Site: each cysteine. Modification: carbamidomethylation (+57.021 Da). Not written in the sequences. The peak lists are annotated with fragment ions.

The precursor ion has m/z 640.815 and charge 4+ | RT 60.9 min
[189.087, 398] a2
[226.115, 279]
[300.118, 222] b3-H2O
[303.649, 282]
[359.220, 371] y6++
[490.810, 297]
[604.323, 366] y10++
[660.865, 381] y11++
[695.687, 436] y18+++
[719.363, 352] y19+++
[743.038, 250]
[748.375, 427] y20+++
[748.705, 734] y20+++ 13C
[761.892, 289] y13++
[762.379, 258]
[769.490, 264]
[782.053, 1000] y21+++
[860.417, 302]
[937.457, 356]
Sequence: DTTSAGRHPDSDIFLDDVTVSRR (90%)
Modifications: none; Bond coverage: 8 of 22; Protein match: FHA domain-containing protein (RAM_25405, A0A9R0UA78); Position in protein: 71-93; Protein's organism: Amycolatopsis mediterranei; Order not fixed by the main ion series: D1-T2, G6-D10, S11-D12, F14-D17, V18-R23

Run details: The analysed material came from Amycolatopsis mediterranei S699. Proteins were proteolysed with trypsin. Run on Q Exactive.